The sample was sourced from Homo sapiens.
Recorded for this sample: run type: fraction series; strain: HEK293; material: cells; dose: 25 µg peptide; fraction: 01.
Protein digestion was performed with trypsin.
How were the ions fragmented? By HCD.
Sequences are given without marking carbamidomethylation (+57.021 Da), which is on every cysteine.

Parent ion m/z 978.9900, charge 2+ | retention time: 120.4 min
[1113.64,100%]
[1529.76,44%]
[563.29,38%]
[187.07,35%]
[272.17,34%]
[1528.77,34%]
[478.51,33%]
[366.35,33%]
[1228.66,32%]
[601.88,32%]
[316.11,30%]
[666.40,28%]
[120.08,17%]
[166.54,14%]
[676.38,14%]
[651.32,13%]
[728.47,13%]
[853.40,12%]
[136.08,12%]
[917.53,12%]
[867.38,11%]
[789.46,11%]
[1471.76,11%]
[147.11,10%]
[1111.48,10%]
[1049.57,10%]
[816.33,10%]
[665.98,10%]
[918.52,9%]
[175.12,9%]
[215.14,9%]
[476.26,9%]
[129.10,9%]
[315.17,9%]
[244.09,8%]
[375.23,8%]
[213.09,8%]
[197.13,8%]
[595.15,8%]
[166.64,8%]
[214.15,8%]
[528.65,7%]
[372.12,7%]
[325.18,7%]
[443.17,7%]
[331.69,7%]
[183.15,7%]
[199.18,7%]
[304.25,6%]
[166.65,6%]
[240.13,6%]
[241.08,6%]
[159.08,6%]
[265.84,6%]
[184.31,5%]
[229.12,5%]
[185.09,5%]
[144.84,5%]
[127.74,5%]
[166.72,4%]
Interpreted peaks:
1113.64 → y10
563.29 → y5
187.07 → b2
272.17 → y2
1528.77 → y15
1228.66 → y11
316.11 → b3
120.08 → imm. F
676.38 → y6
917.53 → y8
789.46 → y7
1471.76 → y14
175.12 → y1
476.26 → y4
244.09 → int GGQ(+0.98)
213.09 → int DP
197.13 → int PV
325.18 → int PVQ
159.08 → a2
185.09 → int DP-28
Interpretation: GEELGGGQ(+0.98)DPVQLLSGFPR
ID confidence: 0.99
PTMs: deamidation on Q8; Elemental formula: C85H133N23O30; Calculated mass: 1955.9589 Da; Precursor error: +3.4 ppm; Explained intensity: 48%; Cleavages seen: 13 of 18; Source protein: UBX domain-containing protein 1 (UBXN1, Q04323); Neutral mass: 1955.965 Da; Order not fixed by the main ion series: G1-E2, G6-Q8, P10-V11, G16-F17